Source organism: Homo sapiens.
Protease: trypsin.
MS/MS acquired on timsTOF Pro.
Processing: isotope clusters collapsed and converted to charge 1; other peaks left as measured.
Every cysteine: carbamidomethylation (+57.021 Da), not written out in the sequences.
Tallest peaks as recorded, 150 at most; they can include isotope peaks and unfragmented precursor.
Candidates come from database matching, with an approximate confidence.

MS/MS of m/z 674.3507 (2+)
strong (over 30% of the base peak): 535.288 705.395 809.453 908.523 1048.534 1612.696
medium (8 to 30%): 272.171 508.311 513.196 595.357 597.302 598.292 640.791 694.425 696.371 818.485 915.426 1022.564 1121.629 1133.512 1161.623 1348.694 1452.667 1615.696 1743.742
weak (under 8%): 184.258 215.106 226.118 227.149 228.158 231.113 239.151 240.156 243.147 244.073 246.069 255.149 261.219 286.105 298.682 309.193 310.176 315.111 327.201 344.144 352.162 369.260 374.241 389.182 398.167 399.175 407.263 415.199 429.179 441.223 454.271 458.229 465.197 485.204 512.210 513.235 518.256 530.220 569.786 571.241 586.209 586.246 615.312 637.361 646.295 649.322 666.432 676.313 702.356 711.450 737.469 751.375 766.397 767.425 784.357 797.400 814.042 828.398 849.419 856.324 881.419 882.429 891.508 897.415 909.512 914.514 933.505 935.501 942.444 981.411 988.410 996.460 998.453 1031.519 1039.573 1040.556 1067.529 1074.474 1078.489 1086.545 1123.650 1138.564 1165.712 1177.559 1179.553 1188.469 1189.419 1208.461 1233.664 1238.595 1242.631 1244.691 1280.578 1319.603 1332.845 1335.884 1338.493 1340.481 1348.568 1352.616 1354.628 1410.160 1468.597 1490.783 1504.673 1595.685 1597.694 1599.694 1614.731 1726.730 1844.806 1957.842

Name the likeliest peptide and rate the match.
WLDDIGLPQYK 99%

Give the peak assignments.
y2 310.176
y4 535.288
y6 705.395
y7 818.485
y8 933.505
y9 1048.534
y10 1161.623
b3 415.199
b4 530.220
y4-NH3 518.256
y9-NH3 1031.519
b4-H2O 512.210
int LDD 344.144
int PQY 389.182

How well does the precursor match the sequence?
Calculated m/z: 674.3508; error: -0.2 ppm.

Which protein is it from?
Liprin-beta-1 (PPFIBP1, Q86W92), residues 727 to 737; it is shared, with other genes numbering 1.